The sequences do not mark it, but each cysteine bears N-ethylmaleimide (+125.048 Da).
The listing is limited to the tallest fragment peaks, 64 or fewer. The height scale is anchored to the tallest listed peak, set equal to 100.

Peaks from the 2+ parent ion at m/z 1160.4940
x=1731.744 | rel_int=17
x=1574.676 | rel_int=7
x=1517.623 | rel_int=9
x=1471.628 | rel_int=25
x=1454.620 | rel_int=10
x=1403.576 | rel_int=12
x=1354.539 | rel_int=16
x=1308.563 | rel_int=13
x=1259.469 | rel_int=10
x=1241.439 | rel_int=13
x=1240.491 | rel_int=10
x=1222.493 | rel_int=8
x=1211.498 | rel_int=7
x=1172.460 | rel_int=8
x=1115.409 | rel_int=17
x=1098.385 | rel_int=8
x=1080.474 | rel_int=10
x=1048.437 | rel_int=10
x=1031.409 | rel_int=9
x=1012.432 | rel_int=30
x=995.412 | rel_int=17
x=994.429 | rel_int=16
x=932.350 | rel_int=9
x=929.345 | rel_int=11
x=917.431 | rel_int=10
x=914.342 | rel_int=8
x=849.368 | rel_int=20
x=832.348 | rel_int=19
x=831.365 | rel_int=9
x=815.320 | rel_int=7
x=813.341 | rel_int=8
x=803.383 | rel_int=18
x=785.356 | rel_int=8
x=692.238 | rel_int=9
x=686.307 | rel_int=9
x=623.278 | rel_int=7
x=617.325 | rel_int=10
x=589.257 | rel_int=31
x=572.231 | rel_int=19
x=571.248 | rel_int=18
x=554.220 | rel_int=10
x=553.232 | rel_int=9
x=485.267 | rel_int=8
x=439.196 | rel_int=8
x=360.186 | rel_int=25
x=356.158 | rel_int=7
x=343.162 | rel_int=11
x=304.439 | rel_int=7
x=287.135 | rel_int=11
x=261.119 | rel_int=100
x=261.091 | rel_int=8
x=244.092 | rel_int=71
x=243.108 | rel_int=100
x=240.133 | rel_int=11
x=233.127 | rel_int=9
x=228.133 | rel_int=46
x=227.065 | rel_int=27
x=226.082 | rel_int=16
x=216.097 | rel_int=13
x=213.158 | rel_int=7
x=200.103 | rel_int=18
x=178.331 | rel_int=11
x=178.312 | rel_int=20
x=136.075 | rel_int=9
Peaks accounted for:
| m/z | ion |
|---|---|
| 261.119 | y2 |
| 360.186 | y3 |
| 617.325 | y6 |
| 803.383 | y8 |
| 917.431 | y9 |
| 1080.474 | y10 |
| 1308.563 | y11 |
| 1471.628 | y12 |
| 1731.744 | y14 |
| 200.103 | b2 |
| 287.135 | b3 |
| 589.257 | b6 |
| 686.307 | b7 |
| 849.368 | b8 |
| 1012.432 | b9 |
| 1240.491 | b10 |
| 1403.576 | b11 |
| 1517.623 | b12 |
| 243.108 | y2-H2O |
| 244.092 | y2-NH3 |
| 343.162 | y3-NH3 |
| 356.158 | b4-H2O |
| 571.248 | b6-H2O |
| 572.231 | b6-NH3 |
| 831.365 | b8-H2O |
| 832.348 | b8-NH3 |
| 994.429 | b9-H2O |
| 995.412 | b9-NH3 |
| 1222.493 | b10-H2O |
| 213.158 | internal LV |
| 216.097 | internal QS |
| 228.133 | internal VQ |
| 929.345 | internal PYYCYN |
| 136.075 | Y immonium |
Peptide candidates: {"AQSSTNPYYCYNGEGSLVQN": "99%"}
Error: -0.7 ppm; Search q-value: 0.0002; Stretches of unproven order: A1-Q2, S4-N6, G13-E14, G15-L17, Q19-N20

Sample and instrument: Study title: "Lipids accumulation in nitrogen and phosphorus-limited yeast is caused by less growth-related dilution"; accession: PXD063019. The study's record names Yarrowia lipolytica and Rhodotorula toruloides. Sample conditions: strain: IFO0880; material: cells; method: label-free data-dependent acquisition, Orbitrap Fusion Lumos. Peptides were generated by digestion with trypsin. Fragmentation was done with HCD.